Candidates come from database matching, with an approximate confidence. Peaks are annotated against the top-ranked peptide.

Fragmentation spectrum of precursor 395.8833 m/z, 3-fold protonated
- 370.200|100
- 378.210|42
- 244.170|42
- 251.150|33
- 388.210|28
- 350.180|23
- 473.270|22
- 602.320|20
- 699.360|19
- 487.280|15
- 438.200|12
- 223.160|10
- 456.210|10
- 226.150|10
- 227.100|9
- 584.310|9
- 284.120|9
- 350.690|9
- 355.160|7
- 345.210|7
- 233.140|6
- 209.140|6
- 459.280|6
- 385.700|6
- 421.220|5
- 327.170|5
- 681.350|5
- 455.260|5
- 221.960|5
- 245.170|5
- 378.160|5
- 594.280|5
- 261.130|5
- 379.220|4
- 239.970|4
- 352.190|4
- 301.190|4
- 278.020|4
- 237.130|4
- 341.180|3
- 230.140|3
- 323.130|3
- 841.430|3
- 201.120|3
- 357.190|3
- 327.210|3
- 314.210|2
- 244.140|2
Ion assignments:
y2 +PK: 244.170
y3 +T: 345.210
y5 +GA: 473.270
y6 +E: 602.320
y7 +P: 699.360
b2 +HL: 251.150
b3 +H: 388.210
b4 +V: 487.280
b4(2+): 244.140
b6(2+) +PE: 357.190
b7(2+) +G: 385.700
b8 +A: 841.430
b8(2+): 421.220
y5-H2O: 455.260
y6-H2O: 584.310
y7-H2O: 681.350
y7-H2O(2+): 341.180
b2-H2O: 233.140
b3-H2O: 370.200
a4: 459.280
internal-PEGA: 355.160
internal-PEGAT: 456.210
Call: HLHVPEGATPK (prob. 0.99)
Modified residues: none
Chemical formula: C53H84N16O15
Theoretical neutral mass: 1184.6302 Da
Precursor error: -1.8 ppm
Explained intensity: 64%
Bonds covered: 8 of 10
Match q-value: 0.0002
Taxon: Rattus norvegicus
Measured neutral mass: 1184.628 Da
Termini: one end was not made by the enzyme
Residues the ladder does not order: H1-L2, P10-K11

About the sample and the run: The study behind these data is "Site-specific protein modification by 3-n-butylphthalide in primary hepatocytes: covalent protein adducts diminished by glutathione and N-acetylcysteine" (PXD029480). Material from Rattus norvegicus was analysed. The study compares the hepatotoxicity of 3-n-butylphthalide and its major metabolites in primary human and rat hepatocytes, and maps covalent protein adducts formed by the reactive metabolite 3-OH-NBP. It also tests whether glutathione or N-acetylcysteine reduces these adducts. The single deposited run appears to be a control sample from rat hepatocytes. The enzyme used for digestion was trypsin. Data acquired on Q Exactive HF-X.